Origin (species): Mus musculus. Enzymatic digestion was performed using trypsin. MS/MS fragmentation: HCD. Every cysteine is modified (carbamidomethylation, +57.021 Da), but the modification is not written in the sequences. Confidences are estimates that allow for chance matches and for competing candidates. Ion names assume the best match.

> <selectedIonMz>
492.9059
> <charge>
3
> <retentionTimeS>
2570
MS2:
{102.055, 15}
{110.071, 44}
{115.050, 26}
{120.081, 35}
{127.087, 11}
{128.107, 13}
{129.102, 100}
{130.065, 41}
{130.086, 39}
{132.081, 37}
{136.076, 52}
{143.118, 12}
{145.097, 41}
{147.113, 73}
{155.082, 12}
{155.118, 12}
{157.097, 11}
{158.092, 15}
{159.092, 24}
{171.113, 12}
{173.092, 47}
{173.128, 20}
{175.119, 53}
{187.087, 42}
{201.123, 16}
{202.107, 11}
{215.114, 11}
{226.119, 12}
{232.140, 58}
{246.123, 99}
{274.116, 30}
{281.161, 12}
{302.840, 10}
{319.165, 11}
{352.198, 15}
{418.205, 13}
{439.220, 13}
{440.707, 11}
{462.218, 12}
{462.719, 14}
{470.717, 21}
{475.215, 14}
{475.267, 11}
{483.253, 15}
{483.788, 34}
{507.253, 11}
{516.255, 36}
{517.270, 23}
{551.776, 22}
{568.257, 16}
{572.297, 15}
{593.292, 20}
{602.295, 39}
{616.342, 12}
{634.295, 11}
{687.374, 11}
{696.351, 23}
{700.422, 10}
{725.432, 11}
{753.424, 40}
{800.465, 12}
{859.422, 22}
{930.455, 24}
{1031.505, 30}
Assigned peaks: y1+ +K (147.113); y3+ +YE (439.220); y4+ +E (568.257); y5+ +K (696.351); y6+ +Y (859.422); y7+ +A (930.455); y8+ +T (1031.505); y8++ (516.255); y9++ +A (551.776); y10++ +T (602.295); b2+ +SW (274.116); y1-H2O+ (129.102); y1-NH3+ (130.086); y8-H2O++ (507.253); y10-H2O++ (593.292); a2+ (246.123); imm E (102.055); imm Y (136.076); imm W (159.092)
Top candidate: SWTATAYKEYEK, probability 0.99
Modifications: none | Chemical formula: C68H97N15O22 | Calculated mass: 1475.6933 Da | Precursor mass error: +1.8 ppm | Intensity explained: 43% | Cleavages seen: 9 of 11 | Source protein: Dipeptidyl peptidase 1 (Ctsc, P97821) | Measured neutral mass: 1475.696 Da